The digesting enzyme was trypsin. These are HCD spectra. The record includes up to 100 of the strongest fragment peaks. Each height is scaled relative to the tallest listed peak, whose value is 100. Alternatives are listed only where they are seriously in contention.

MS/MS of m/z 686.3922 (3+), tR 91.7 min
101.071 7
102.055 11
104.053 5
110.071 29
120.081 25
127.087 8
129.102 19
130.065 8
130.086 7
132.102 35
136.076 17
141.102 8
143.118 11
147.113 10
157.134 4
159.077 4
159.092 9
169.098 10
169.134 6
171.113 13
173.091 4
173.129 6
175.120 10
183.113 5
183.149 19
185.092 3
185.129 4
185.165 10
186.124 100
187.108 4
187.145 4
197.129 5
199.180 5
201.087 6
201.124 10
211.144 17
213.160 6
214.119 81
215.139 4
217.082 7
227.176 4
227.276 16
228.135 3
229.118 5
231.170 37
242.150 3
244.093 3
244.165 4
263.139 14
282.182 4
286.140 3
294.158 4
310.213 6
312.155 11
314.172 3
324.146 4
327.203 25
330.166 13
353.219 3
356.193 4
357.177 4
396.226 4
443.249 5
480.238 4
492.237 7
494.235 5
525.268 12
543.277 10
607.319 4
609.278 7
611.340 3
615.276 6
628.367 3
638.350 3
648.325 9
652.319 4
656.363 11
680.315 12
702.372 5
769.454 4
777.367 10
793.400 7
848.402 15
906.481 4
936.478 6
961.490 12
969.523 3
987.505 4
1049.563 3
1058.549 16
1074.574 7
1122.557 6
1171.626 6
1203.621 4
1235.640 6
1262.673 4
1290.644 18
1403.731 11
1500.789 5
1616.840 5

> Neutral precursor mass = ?
Evaluating 3 × (m/z − 1.00728) gives 2056.155 Da.

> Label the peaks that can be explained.
132.102 y1 +I
231.170 y2 +V
214.119 b2 +NV
327.203 b3 +I
543.277 b5 +SE
656.363 b6 +L
969.523 b9 +LAE
1262.673 b12 +GVH
1616.840 b15 +WPA
213.160 y2-18
396.226 b4-18
525.268 b5-18
638.350 b6-18
186.124 a2
628.367 a6
282.182 int(API)
286.140 int(EGV)
294.158 int(GVH)
310.213 int(PIV)
312.155 int(ISE-18)
314.172 int(LAE)
330.166 int(ISE)
357.177 int(AEGV)
443.249 int(ISEL)
480.238 int(GVHW)
492.237 int(HWPA)
102.055 imm. E
110.071 imm. H
159.092 imm. W

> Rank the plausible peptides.
NVISELLAEGVHWPAPIVI 90%

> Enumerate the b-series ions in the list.
b2, b3, b5, b6, b9, b12 and b15.

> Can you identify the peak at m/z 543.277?
It is b5 at m/z 543.277: the first 5 residues (NVISE), charge 1+.

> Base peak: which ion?
The peak at m/z 186.124 belongs to a2, i.e. the first 2 residues (NV), charge 1+, minus CO.

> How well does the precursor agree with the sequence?
Calculated m/z: 686.3858; error: +9.3 ppm.